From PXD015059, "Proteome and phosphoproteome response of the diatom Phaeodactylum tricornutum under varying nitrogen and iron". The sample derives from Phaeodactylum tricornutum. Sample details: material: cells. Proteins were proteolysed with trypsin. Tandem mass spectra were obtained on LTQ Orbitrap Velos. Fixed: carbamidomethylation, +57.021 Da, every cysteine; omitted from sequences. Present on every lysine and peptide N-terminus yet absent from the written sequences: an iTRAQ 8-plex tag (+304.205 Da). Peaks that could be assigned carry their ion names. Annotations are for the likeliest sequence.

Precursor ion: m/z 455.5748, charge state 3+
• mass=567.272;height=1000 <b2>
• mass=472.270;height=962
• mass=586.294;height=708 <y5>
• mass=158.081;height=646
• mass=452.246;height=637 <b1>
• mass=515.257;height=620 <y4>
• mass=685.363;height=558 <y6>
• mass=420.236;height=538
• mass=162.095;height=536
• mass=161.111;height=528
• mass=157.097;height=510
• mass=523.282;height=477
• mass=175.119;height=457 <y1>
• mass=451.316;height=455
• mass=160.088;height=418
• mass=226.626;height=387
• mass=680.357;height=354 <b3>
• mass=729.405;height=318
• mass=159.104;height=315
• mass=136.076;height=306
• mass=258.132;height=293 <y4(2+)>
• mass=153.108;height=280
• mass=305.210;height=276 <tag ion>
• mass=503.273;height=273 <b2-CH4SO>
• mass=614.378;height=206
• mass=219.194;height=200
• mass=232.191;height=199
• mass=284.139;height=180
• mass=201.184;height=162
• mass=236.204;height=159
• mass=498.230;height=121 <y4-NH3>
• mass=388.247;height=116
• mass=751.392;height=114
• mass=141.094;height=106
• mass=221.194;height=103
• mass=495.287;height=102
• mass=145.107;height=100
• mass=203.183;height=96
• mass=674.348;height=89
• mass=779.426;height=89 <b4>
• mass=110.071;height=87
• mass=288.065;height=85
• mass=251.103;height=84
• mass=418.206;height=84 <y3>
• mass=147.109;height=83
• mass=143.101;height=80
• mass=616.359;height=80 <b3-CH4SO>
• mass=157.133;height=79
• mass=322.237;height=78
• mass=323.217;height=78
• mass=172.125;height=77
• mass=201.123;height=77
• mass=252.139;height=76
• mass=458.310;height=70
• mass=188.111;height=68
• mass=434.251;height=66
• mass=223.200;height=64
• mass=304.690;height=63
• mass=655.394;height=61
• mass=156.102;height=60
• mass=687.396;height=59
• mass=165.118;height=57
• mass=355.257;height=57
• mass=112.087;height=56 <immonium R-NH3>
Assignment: M[Oxidation]DLVAPQDR
ID confidence: secure, 99%
Precursor mass error: -3.4 ppm; Explained intensity: 36%; Bonds covered: 7 of 8; Source protein: Ras-related GTP-binding protein (PTTT1_LOCUS6823, A0A8J9TES4); Residues: 125-133; Organism: Phaeodactylum tricornutum; Measured neutral mass: 1363.703 Da